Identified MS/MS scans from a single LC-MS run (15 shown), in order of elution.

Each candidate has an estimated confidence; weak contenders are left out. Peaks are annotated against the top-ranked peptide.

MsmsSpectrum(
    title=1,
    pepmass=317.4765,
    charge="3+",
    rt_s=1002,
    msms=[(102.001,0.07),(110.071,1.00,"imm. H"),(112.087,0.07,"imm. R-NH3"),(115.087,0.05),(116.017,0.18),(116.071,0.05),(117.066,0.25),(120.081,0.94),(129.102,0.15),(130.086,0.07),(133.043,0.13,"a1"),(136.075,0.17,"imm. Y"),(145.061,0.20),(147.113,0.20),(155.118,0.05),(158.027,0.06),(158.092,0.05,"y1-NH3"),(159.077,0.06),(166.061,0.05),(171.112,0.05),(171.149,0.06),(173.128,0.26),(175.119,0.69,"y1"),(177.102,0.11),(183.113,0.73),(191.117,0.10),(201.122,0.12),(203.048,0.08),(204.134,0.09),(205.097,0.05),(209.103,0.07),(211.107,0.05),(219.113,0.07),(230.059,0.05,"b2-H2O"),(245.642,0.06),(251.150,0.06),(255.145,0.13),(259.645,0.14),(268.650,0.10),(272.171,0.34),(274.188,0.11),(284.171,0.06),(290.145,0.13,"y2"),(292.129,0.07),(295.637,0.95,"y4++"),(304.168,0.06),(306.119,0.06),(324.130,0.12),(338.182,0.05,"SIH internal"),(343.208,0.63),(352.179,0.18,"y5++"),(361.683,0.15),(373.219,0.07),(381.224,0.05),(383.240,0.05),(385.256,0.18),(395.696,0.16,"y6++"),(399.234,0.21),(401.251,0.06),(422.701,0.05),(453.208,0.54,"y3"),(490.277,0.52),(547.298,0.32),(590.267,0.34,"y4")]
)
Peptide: C[Carbamidomethyl]SIHYDR
ID confidence: 99%
Competing matches: none found
Modifications: carbamidomethylation on C1; Precursor error: +0.1 ppm; Bond coverage: 6 of 6; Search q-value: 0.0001

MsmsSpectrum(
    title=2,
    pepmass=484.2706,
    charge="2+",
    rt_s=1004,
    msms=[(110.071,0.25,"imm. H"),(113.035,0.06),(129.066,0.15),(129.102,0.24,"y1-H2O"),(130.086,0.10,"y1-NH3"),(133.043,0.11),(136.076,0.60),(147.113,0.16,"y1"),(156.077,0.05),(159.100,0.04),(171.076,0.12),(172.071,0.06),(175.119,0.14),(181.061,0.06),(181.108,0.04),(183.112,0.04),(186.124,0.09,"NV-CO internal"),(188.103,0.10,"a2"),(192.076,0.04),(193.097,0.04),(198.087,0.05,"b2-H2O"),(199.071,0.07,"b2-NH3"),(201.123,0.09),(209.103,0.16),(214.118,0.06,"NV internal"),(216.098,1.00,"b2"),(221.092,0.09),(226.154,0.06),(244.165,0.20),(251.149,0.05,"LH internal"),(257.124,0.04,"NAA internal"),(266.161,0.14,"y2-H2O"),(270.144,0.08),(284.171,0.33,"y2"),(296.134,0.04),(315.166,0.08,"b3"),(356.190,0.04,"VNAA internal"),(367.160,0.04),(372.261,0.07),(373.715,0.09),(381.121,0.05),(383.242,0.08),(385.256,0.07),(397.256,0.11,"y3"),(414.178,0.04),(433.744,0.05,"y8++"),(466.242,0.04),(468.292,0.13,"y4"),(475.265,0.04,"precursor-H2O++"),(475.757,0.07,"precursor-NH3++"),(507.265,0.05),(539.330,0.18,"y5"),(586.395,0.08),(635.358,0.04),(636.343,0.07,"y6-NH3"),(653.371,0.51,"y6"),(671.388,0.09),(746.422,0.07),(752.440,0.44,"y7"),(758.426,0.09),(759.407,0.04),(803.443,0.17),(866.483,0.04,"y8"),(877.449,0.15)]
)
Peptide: TNVNAALHK
ID confidence: 99%
Competing matches: none found
Modifications: none; Precursor error: +2.0 ppm; Bond coverage: 8 of 8; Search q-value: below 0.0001

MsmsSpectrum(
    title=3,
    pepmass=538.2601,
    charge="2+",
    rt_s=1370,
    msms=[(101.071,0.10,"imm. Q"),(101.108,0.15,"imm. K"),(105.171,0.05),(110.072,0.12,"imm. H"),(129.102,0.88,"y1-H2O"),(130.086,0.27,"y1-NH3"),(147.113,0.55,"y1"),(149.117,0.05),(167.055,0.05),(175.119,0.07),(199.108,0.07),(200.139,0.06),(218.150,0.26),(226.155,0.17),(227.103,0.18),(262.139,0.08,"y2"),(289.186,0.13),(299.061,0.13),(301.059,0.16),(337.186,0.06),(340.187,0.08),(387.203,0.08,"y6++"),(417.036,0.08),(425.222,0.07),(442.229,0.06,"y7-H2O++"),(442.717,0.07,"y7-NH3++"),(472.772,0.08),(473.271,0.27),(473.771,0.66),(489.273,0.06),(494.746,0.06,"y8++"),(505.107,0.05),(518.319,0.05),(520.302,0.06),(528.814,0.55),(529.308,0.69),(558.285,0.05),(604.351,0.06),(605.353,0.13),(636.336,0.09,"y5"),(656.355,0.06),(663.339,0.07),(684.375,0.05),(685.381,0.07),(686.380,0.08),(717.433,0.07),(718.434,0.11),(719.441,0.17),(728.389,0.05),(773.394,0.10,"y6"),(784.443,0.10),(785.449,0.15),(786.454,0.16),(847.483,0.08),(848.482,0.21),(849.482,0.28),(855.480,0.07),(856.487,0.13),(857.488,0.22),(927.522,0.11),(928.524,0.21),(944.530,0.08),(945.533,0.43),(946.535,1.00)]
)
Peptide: SSQHFNLDK
ID confidence: 90%
Competing matches: none found
Modifications: none; Precursor error: -3.5 ppm; Bond coverage: 5 of 8; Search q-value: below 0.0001

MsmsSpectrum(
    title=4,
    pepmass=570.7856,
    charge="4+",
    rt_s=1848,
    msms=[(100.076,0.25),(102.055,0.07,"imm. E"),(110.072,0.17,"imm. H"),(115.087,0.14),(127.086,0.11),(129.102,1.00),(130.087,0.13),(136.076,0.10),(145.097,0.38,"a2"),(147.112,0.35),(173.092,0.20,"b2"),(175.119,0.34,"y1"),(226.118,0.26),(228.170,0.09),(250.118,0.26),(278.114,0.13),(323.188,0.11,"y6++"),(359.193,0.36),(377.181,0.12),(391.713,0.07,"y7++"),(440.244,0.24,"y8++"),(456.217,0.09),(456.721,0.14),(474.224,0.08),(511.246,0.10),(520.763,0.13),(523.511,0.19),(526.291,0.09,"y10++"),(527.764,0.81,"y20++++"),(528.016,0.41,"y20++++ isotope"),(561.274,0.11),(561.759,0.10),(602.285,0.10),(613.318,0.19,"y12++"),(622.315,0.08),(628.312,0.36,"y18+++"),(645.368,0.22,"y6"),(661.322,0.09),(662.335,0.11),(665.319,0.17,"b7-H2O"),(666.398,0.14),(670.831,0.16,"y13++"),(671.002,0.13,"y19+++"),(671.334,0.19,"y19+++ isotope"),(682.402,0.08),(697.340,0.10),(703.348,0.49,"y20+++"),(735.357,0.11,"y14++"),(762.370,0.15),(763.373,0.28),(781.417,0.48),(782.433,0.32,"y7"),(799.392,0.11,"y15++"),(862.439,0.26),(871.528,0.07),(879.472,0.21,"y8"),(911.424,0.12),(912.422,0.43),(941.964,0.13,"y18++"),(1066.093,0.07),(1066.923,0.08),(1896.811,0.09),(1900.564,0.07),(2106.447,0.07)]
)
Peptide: ATPQGLDKEDSSATPHGGIKDR
ID confidence: 99%
Competing matches: none found
Modifications: none; Precursor error: -0.4 ppm; Bond coverage: 12 of 21; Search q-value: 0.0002

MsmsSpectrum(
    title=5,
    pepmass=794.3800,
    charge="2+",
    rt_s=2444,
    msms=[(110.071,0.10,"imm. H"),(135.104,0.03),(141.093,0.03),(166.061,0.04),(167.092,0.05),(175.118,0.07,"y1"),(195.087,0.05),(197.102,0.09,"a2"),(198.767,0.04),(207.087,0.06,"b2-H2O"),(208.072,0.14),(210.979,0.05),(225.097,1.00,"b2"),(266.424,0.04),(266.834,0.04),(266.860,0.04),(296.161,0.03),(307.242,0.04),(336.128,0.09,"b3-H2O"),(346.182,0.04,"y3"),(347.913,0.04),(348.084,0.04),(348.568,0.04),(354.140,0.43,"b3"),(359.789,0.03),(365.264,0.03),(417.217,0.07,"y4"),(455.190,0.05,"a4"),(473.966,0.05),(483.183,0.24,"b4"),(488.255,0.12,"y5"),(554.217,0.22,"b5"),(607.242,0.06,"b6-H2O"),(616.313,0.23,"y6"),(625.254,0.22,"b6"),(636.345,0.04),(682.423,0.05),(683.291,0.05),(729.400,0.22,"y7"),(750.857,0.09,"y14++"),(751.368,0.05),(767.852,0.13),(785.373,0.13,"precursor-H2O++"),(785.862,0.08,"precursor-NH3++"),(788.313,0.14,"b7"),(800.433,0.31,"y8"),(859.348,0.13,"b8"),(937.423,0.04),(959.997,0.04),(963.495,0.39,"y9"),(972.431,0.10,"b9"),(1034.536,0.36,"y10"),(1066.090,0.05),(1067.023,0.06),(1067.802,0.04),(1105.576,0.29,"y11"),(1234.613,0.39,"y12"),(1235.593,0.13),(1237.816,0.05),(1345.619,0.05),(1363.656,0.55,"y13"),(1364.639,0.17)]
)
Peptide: SHEEAAYAIQAANGR
ID confidence: 99%
Competing matches: none found
Modifications: none; Precursor error: +1.1 ppm; Bond coverage: 13 of 14; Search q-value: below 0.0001

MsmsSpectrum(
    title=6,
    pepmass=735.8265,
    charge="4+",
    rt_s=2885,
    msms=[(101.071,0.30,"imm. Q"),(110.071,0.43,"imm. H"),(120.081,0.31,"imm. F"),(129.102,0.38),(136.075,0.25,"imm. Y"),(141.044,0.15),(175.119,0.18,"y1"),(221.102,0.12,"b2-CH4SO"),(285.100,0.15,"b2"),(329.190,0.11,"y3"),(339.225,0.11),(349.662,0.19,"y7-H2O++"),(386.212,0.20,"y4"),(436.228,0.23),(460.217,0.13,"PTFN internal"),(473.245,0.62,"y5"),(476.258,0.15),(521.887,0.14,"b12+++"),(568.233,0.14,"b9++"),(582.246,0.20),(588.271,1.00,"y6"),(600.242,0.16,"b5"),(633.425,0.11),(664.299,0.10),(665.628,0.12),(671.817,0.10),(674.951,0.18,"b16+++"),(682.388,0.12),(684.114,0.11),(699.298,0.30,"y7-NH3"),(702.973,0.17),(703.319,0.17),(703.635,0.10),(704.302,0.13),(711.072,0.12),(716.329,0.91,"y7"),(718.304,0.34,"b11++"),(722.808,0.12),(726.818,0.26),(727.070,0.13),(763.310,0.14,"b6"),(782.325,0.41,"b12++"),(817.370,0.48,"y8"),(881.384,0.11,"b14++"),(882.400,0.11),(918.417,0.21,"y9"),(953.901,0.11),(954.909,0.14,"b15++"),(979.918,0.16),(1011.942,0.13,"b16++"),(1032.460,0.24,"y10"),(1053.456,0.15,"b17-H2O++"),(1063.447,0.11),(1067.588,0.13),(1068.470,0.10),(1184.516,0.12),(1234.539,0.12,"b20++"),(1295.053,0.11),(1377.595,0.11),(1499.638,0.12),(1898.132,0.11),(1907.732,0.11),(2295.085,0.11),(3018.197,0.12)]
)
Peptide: HM[Oxidation]DTVYKEDYHQPTFNTTQDSGGPR
ID confidence: 99%
Competing matches: none found
Modifications: oxidation on M2; Precursor error: -0.4 ppm; Bond coverage: 16 of 24; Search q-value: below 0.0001

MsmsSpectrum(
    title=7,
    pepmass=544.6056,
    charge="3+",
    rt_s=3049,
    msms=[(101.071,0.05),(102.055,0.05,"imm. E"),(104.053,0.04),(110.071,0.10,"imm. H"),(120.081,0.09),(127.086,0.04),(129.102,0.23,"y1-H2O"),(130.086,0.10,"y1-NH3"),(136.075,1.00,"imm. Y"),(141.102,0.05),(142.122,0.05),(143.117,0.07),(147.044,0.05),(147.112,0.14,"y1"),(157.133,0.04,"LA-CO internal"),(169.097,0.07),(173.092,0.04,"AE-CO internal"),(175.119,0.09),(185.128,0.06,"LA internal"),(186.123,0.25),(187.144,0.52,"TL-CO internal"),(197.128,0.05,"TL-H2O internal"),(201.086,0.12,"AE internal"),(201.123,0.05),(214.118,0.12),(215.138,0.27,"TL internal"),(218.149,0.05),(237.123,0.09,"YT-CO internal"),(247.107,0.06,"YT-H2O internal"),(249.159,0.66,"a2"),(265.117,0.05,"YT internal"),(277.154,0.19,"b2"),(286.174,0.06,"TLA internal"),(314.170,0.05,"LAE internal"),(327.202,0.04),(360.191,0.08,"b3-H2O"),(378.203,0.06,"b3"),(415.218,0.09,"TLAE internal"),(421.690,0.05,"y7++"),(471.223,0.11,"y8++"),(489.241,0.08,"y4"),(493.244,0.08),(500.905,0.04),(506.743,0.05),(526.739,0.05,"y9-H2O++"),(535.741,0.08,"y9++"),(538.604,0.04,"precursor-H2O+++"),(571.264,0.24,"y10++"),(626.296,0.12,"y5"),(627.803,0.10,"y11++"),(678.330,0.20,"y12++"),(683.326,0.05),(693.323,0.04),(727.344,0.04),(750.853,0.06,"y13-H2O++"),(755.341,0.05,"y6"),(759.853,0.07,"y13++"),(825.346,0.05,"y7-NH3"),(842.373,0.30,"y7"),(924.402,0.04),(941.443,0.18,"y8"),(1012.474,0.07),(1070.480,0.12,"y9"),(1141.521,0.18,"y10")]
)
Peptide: LYTLAEVSEHNNNK
ID confidence: 99%
Competing matches: none found
Modifications: none; Precursor error: -0.1 ppm; Bond coverage: 11 of 13; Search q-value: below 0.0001

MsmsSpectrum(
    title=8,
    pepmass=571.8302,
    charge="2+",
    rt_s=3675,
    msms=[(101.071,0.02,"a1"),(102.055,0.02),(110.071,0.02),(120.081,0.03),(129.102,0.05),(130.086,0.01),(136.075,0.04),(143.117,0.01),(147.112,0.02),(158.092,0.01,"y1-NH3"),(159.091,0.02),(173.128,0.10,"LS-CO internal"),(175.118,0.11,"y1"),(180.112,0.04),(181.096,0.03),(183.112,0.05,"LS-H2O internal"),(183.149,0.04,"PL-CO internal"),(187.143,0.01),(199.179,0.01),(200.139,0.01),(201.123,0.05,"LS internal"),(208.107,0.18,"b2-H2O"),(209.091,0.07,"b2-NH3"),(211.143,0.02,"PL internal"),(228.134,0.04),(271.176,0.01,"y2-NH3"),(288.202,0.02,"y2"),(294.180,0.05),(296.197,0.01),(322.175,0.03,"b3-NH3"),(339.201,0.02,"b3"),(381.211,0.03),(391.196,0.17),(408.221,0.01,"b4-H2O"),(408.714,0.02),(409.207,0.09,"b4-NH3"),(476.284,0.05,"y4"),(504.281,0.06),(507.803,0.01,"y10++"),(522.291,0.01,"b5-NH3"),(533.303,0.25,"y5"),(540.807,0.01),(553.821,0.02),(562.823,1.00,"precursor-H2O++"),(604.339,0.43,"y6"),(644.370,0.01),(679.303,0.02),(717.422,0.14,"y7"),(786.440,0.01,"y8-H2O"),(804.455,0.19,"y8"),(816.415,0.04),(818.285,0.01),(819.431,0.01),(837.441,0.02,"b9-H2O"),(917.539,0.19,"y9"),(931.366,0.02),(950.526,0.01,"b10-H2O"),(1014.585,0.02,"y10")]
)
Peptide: QPLSLAGSTLR
ID confidence: 99%
Competing matches: none found
Modifications: none; Precursor error: +0.3 ppm; Bond coverage: 9 of 10; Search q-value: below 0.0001

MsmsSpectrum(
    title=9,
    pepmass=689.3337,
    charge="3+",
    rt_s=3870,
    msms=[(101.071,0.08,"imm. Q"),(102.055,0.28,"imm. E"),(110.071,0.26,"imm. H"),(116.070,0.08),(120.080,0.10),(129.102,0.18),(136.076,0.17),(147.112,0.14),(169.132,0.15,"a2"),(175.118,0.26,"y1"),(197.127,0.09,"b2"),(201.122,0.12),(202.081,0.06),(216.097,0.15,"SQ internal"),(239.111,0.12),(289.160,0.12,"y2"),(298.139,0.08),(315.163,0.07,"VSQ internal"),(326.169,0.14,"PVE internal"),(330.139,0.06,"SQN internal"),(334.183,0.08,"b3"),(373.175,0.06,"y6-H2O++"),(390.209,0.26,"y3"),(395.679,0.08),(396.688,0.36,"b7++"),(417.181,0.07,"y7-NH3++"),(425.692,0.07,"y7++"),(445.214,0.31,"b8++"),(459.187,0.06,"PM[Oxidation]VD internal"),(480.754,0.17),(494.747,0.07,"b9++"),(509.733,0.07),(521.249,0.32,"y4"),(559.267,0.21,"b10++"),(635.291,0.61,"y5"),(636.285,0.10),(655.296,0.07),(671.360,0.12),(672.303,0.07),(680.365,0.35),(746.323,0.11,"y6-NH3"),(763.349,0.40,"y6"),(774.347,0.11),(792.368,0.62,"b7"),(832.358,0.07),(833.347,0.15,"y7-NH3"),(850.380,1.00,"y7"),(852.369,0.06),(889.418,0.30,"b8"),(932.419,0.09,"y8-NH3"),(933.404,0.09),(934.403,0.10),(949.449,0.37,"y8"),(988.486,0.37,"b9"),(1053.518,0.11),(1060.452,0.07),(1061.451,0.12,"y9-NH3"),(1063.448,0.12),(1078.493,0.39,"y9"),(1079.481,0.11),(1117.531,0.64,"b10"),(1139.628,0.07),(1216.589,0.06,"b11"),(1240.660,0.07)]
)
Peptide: VPHPM[Oxidation]VDPVEVSQNMTNR
ID confidence: 99%
Competing matches: none found
Modifications: oxidation on M5; Precursor error: +3.5 ppm; Bond coverage: 13 of 17; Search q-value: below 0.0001

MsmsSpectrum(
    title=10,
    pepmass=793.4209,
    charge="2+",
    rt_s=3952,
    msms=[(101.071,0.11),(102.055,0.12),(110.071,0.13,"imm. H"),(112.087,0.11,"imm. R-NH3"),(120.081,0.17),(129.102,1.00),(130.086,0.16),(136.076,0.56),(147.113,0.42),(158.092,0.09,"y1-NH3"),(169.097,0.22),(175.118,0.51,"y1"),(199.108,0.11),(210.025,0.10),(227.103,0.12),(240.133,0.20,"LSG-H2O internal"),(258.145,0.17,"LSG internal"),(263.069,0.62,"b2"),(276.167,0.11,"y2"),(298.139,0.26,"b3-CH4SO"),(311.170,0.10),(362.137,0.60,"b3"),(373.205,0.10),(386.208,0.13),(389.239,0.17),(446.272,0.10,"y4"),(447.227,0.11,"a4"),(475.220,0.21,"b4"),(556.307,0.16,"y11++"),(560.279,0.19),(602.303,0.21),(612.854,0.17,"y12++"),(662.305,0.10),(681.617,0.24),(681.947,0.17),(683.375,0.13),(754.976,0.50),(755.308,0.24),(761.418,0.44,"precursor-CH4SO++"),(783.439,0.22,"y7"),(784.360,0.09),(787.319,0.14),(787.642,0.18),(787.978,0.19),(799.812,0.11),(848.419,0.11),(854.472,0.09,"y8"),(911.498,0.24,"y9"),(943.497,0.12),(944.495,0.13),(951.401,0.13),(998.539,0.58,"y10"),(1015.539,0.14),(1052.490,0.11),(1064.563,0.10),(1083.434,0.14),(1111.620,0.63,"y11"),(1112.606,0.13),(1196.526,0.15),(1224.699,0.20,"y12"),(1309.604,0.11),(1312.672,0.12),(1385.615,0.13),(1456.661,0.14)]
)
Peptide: DM[Oxidation]VILSGAHTVGLTR
ID confidence: 99%
Competing matches: none found
Modifications: oxidation on M2; Precursor error: -1.3 ppm; Bond coverage: 10 of 14; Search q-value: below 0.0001

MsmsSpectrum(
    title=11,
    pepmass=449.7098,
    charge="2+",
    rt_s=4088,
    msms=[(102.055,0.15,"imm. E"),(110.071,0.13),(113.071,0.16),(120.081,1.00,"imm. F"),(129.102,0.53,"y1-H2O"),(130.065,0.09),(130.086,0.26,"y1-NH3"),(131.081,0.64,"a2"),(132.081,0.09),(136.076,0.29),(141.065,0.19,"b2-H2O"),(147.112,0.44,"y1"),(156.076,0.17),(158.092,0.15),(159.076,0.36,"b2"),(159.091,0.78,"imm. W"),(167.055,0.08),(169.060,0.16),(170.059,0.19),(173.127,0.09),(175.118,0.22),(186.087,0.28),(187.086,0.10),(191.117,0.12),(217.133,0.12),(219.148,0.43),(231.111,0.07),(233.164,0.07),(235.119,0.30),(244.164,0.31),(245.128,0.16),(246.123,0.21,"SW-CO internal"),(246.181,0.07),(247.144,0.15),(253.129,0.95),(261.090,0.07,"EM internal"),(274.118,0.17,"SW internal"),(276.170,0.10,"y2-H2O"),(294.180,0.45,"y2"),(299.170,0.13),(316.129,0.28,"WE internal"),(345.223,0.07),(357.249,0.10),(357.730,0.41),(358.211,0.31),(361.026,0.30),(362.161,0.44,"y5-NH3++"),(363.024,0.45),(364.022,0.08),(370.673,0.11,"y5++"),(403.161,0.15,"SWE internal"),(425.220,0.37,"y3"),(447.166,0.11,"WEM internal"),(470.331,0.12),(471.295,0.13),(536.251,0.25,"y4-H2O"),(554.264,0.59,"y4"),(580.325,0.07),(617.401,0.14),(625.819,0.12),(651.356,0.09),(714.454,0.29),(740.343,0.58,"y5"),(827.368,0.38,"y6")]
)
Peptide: ASWEMFK
ID confidence: 99%
Competing matches: none found
Modifications: none; Precursor error: -0.5 ppm; Bond coverage: 6 of 6; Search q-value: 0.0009

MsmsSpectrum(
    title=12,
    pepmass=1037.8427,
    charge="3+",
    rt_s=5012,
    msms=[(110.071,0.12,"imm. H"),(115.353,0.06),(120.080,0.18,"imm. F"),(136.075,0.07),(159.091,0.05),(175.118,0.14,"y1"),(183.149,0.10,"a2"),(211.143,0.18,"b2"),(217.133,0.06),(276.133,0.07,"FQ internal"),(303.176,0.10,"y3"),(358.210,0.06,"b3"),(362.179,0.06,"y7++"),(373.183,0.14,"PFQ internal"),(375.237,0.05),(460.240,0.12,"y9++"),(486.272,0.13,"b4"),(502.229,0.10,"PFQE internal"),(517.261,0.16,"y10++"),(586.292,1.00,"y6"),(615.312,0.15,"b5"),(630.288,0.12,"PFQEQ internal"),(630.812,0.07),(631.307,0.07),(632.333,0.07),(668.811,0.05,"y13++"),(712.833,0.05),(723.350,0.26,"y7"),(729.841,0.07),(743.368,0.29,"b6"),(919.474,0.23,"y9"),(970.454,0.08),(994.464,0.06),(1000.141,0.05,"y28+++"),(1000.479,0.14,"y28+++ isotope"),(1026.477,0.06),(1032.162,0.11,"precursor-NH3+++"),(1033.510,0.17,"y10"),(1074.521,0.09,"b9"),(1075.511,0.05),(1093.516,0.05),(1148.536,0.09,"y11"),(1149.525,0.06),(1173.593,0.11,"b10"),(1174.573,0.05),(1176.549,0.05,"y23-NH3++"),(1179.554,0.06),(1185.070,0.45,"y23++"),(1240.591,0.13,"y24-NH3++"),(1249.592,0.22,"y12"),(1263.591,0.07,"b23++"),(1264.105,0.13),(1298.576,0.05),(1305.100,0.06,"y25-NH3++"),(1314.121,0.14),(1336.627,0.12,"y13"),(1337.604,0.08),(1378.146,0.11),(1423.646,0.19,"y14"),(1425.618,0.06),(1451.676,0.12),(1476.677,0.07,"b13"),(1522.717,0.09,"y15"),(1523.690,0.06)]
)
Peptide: LPFQEQPSFVSSELVSSTDNPVHPGEGAR
ID confidence: 99%
Competing matches: none found
Modifications: none; Precursor error: +3.8 ppm; Bond coverage: 20 of 28; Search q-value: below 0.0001

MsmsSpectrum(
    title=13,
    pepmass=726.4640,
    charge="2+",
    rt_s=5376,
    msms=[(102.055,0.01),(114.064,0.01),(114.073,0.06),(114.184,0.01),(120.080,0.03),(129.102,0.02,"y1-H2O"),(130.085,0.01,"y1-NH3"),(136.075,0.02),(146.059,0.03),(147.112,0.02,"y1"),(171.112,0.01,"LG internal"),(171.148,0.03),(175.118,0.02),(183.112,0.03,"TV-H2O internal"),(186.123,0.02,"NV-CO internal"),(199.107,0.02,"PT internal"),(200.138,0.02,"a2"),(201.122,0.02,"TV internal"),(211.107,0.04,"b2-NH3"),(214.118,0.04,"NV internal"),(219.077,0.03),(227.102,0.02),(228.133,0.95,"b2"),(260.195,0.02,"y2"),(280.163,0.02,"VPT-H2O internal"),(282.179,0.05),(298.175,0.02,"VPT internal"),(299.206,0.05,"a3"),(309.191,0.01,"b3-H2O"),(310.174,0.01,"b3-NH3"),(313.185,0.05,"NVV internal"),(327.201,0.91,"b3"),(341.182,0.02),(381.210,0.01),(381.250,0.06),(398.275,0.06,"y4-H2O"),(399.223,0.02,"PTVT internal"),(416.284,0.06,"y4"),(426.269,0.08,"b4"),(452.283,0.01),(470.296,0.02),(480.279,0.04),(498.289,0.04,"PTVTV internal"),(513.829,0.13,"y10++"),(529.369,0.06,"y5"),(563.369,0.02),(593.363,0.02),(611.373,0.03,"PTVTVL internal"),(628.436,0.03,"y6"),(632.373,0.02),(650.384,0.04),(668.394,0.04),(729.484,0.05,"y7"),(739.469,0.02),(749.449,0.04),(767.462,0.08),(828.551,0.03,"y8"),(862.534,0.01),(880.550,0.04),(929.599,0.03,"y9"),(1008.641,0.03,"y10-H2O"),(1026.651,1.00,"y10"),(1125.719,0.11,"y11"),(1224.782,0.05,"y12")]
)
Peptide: LNVVPTVTVLGVIK
ID confidence: 99%
Competing matches: none found
Modifications: none; Precursor error: +0.8 ppm; Bond coverage: 11 of 13; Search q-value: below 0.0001

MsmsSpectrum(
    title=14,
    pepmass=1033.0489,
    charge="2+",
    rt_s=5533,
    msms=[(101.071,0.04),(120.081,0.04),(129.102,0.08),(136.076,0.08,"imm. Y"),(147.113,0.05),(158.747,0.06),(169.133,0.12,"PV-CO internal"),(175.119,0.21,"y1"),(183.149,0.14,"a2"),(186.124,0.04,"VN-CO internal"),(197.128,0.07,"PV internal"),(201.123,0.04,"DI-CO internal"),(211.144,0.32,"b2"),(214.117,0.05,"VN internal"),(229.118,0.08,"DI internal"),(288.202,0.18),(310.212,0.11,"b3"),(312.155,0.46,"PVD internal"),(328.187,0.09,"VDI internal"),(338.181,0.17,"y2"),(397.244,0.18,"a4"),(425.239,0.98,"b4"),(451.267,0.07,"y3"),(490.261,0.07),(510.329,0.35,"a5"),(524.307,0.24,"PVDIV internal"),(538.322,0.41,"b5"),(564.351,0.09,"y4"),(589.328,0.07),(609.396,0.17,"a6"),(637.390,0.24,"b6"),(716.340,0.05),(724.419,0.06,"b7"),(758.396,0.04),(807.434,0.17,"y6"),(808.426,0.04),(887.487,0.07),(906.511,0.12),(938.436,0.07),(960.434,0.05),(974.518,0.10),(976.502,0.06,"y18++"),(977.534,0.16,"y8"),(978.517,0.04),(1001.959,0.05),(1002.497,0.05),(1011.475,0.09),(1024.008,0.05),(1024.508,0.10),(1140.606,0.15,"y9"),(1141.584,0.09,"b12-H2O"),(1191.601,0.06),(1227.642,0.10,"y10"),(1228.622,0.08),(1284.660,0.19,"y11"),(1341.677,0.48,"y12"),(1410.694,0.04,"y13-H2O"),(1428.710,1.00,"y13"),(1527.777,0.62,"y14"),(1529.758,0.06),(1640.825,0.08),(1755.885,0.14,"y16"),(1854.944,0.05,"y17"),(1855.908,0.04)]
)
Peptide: LPVDIVSGGSYAVNELIYR
ID confidence: 99%
Competing matches: none found
Modifications: none; Precursor error: -2.9 ppm; Bond coverage: 16 of 18; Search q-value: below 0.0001

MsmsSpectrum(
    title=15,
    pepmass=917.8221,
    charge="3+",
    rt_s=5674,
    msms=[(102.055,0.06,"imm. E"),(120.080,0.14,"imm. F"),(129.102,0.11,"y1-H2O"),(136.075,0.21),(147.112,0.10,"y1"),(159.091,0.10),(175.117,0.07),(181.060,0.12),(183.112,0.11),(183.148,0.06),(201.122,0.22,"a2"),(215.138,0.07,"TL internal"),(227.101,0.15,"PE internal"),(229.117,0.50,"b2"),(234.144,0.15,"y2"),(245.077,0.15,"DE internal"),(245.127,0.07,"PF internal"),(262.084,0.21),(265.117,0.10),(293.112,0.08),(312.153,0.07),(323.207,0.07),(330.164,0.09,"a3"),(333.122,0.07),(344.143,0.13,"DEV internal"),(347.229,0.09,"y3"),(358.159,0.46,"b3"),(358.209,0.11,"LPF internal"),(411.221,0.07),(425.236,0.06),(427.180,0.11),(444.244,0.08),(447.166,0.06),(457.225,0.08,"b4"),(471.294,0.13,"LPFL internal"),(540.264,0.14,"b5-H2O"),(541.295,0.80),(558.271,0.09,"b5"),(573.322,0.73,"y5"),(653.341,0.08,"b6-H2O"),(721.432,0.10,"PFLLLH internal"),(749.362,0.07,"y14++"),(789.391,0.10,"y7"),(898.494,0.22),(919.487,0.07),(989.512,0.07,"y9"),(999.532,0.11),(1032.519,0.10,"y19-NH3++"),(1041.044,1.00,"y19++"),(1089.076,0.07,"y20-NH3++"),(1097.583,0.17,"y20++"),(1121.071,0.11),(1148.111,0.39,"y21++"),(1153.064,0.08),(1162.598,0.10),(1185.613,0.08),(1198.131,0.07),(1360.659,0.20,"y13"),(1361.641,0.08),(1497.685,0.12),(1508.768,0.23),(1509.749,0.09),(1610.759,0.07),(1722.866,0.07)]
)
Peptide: LDEVTLPFLLLHGQADTVTDPEISK
ID confidence: 99%
Competing matches: none found
Modifications: none; Precursor error: +2.4 ppm; Bond coverage: 13 of 24; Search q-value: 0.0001

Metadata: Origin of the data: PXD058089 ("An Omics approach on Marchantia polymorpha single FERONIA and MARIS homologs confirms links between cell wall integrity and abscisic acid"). The sample was prepared from Marchantia polymorpha. The study compares Marchantia polymorpha knock-down mutants of the FERONIA homolog (Mpfer-1) and the MARIS homolog (Mpmri-1) with wild-type Tak-1 and Tak-2 by transcriptomics and proteomics. It asks how these cell wall integrity components regulate defense and abscisic acid responses. Sample conditions: run type: fraction series; material: thallus with rhizoids; pooled conditions: Tak-1, Tak-2, Mpfer-1, Mpmri-1; extract: strong cation exchange fractionation; fraction: SCX fraction 8. enzyme=trypsin. The spectra come from Q Exactive Plus, and fragmentation was by HCD.